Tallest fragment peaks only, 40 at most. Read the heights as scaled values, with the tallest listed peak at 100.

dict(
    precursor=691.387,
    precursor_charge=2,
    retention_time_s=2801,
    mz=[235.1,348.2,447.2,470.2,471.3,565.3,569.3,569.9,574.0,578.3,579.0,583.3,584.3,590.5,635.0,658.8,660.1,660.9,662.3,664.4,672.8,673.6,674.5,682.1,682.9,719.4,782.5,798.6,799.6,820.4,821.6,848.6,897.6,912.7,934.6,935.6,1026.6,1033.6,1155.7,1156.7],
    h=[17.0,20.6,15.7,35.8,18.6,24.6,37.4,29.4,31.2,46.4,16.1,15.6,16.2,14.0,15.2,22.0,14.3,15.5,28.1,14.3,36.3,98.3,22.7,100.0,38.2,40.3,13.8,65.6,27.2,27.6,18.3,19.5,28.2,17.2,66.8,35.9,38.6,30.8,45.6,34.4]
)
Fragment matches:
m/z 682.1: prec-H2O 2+
m/z 798.6: y7
m/z 578.3: y10 2+
m/z 1155.7: y10
m/z 1026.6: y9
m/z 470.2: y4
m/z 1156.7: y10 13C
m/z 897.6: y8
m/z 565.3: y5-H2O
m/z 912.7: b8
m/z 584.3: b5
m/z 583.3: y5
m/z 635.0: y11 2+
m/z 782.5: b7-NH3
Candidates: {"LIEEVTNLSVHK": "confident, 99%"}
Formula: C61H104N16O20 | Share of listed intensity explained: 40% | Backbone bonds with an ion: 7 of 11 | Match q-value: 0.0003 | Taxon: Butyrivibrio fibrisolvens | Stretches of unproven order: T6-N7, S9-K12

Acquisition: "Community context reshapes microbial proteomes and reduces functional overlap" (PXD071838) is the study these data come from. Seven gut bacterial species were grown in YCFA medium with wheat straw fiber or fructose as single cultures, pairwise cultures and four-member consortia to test how community partners reshape each species' proteome. Cell pellets and culture supernatants were profiled by GeLC-MS/MS or fractionated shotgun proteomics. Enzyme used for proteolysis: trypsin. MS2 fragmentation method: CID. Fragment m/z values are accurate only to about 0.5.